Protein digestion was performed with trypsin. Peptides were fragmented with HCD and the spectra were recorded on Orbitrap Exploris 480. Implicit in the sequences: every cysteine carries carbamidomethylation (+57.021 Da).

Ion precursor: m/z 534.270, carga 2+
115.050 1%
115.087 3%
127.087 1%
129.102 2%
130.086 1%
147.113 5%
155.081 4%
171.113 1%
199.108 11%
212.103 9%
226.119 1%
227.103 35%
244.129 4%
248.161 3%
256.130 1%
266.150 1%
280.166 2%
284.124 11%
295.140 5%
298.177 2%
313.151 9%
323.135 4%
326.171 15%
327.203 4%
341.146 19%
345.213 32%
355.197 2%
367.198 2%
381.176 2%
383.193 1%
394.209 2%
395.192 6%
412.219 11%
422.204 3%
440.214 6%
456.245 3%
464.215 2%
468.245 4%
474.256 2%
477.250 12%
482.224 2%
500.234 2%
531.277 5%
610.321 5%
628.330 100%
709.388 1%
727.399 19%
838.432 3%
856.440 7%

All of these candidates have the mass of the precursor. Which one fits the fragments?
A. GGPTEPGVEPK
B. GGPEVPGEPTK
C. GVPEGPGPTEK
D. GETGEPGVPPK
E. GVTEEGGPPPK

B, sequence GGPEVPGEPTK.

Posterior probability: 99%
Peak annotations: b2 (115.050); int GP-CO (127.087); y1-H2O (129.102); y1-NH3 (130.086); y1 (147.113); int GP (155.081); int PT-CO (171.113); int PT (199.108); b3 (212.103); int PE (227.103); y2 (248.161); int GPE (284.124); a4 (313.151); b4-H2O (323.135); int PEV (326.171); y3-H2O (327.203); b4 (341.146); y3 (345.213); y7-H2O(2+) (355.197); int PGEP (381.176); int GPEV (383.193); a5 (412.219); b5-H2O (422.204); b5 (440.214); y4-H2O (456.245); y9-H2O(2+) (468.245); y4 (474.256); y9(2+) (477.250); int PGEPT (482.224); y5 (531.277); y6-H2O (610.321); y6 (628.330); y7-H2O (709.388); y7 (727.399); y8-H2O (838.432); y8 (856.440)